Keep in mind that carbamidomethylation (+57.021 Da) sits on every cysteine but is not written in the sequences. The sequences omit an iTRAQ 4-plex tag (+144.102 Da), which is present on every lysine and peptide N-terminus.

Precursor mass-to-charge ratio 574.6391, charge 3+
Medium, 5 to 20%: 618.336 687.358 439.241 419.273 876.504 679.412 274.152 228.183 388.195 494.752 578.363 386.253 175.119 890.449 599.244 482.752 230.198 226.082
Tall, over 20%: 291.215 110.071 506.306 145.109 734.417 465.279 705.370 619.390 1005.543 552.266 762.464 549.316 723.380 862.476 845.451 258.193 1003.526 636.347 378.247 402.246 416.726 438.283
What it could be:
1. IFSGSSHQDLSQK [0.50]
2. LFSGSSHQDLSQK [0.50]
Leucine and isoleucine cannot be told apart here.
Measured neutral mass: 1720.895 Da
Fragment annotation under the best match:
291.22 y1
419.27 y2
506.31 y3
619.39 y4
734.42 y5
862.48 y6
258.19 b1
549.32 b4
636.35 b5
723.38 b6
494.75 b8²⁺
552.27 b9²⁺
402.25 y2-NH3
845.45 y6-NH3
618.34 b5-H2O
705.37 b6-H2O
230.20 a1
110.07 H immonium
145.11 intact tag

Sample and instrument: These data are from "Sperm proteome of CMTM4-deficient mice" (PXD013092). The specimen is from Mus musculus. The proteins were cleaved with trypsin. Data were collected on Q Exactive.